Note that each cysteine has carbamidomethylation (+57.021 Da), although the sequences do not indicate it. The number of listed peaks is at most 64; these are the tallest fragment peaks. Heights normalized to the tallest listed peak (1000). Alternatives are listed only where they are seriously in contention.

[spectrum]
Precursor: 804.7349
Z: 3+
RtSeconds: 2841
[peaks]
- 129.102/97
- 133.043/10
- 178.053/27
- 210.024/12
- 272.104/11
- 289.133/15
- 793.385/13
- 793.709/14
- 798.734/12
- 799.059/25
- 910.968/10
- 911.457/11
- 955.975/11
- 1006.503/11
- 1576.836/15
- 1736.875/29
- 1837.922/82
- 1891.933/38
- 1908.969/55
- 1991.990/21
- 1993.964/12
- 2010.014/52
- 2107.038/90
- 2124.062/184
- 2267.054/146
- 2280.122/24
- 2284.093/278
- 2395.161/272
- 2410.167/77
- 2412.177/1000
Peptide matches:
- KCNTATCATQRLANFLVRSSN (probable, 90%)
PTMs: only the fixed ones | Elemental formula: C98H166N34O33S2 | Theoretical neutral mass: 2411.1798 Da | Explained intensity: 79% | Backbone bonds with an ion: 8 of 20 | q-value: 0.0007 | Residues the ladder does not order: A8-S20
Identified fragments: 2412.177 is precursor, 2284.093 is y20, 2124.062 is y19, 2267.054 is y20-NH3, 2107.038 is y19-NH3, 1837.922 is y16, 1908.969 is y17, 2010.014 is y18, 1891.933 is y17-NH3, 1736.875 is y15, 799.059 is precursor-NH3^3, 2280.122 is b20, 1991.990 is y18-H2O, 289.133 is b2, 1576.836 is y14, 798.734 is precursor-H2O^3, 272.104 is b2-NH3, 133.043 is Imm-C(cam), 910.968 is y16-NH3^2

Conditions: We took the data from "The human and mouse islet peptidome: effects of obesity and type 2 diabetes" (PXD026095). Species in the dataset: Homo sapiens and Mus musculus. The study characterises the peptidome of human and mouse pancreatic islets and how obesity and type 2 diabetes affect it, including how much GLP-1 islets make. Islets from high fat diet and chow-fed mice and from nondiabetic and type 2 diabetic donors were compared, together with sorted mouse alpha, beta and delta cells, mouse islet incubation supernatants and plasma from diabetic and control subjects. These peptides were analyzed without prior protease digestion. Data acquired on Q Exactive.